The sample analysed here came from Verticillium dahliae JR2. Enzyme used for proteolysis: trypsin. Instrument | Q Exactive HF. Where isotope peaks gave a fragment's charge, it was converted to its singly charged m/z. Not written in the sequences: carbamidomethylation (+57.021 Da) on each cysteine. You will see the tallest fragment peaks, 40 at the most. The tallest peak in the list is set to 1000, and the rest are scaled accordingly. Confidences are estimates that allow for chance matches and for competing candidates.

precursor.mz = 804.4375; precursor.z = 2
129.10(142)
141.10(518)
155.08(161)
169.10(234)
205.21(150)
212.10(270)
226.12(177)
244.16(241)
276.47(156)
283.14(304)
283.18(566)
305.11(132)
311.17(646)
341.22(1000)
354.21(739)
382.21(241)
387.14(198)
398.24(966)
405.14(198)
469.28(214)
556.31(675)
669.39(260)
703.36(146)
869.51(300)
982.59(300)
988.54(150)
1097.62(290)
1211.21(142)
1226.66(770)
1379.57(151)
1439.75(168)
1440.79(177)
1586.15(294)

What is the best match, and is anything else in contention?
APGGVEDITVISAGPPK [99%]

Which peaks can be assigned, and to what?
244.16 y2 +PK
341.22 y3 +P
398.24 y4 +G
469.28 y5 +A
556.31 y6 +S
669.39 y7 +I
869.51 y9 +TV
982.59 y10 +I
1097.62 y11 +D
1226.66 y12 +E
1439.75 y15 +GGV
169.10 b2 +AP
226.12 b3 +G
283.14 b4 +G
382.21 b5 +V
129.10 y1-H2O
141.10 a2
354.21 a5
155.08 int. PG
212.10 int. PGG
311.17 int. PGGV

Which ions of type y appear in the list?
y2, y3, y4, y5, y6, y7, y9, y10, y11, y12 and y15.